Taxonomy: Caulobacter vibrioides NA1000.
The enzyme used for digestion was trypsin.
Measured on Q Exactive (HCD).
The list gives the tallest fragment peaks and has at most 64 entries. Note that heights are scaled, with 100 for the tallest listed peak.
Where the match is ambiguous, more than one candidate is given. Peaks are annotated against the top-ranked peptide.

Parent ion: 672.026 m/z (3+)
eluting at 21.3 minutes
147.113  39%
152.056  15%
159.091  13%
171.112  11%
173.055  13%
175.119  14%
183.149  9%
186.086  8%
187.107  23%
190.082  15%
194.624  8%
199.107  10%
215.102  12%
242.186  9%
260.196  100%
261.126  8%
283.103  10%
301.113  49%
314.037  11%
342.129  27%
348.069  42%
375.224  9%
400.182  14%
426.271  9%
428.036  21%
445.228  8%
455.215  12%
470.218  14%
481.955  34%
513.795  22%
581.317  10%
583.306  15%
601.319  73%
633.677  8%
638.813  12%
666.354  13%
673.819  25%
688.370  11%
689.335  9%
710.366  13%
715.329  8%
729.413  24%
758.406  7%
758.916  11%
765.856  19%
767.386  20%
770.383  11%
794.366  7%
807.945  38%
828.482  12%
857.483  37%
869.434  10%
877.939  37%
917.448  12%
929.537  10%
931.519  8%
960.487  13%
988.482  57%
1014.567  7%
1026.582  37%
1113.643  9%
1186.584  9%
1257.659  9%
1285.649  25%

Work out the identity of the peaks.
y1 +K = 147.113; y2 +L = 260.196; y3 +D = 375.224; y5 +PE = 601.319; y6 +K = 729.413; y7 +V = 828.482; y8 +T = 929.537; y9 +P = 1026.582; y9(2+) = 513.795; y13(2+) = 758.406; y14(2+) +V = 807.945; y15(2+) +V = 857.483; b2 +DG = 173.055; b3 +Q = 301.113; b4 +V = 400.182; b7 +VDR = 770.383; b8 +F = 917.448; b9 +A = 988.482; b11 +PT = 1186.584; b12 +V = 1285.649; b16(2+) = 877.939; y2-H2O = 242.186; y5-H2O = 583.306; b3-H2O = 283.103; a9 = 960.487; a12 = 1257.659; p-NH3(3+) = 666.354; PT-CO internal = 171.112; GQ internal = 186.086; VD-CO internal = 187.107; PT internal = 199.107; VD internal = 215.102; PED internal = 342.129; PTVK internal = 426.271; PEDL internal = 455.215

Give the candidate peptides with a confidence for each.
DGQVVDRFAPTVKPEDLK
Match confidence: near certain, 99%
Also possible: none close

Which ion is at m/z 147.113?
m/z 147.113: y1, the last residue (K), charge 1+.